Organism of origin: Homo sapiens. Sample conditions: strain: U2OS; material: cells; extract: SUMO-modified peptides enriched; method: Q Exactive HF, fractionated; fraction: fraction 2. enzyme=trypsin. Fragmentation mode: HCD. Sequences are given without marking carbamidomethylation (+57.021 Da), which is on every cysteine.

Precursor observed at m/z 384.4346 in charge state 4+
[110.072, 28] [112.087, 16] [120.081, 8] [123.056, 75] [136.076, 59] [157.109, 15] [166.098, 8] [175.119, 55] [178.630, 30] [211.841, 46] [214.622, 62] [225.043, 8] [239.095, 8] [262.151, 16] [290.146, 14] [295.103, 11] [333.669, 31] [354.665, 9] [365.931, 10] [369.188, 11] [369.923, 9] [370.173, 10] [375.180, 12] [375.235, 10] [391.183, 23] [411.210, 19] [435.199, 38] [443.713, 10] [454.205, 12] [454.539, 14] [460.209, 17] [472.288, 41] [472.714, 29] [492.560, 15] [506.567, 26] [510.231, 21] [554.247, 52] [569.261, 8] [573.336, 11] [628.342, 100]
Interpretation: RRDYYDRGYDR
Reliability: high, 99%
Formula: C65H95N23O21
Theoretical neutral mass: 1533.7073 Da
Mass error: +1.3 ppm
Share of listed intensity explained: 48%
Cleavages seen: 9 of 10
From protein: Transformer-2 protein homolog beta (TRA2B, P62995)
Residues: 218-228
Organism: Homo sapiens
Matched peaks:
* 112.087 = imm. R-NH3
* 136.076 = imm. Y
* 157.109 = b(2) 2+
* 175.119 = y(1)
* 214.622 = b(3) 2+
* 290.146 = y(2)
* 333.669 = y(5) 2+
* 391.183 = y(6) 2+
* 411.210 = b(3)-NH3
* 435.199 = b(6) 2+
* 454.205 = b(10) 3+
* 454.539 = b(10) 3+ iso1
* 460.209 = y(10) 3+
* 472.714 = y(7) 2+
* 510.231 = y(4)
* 554.247 = y(8) 2+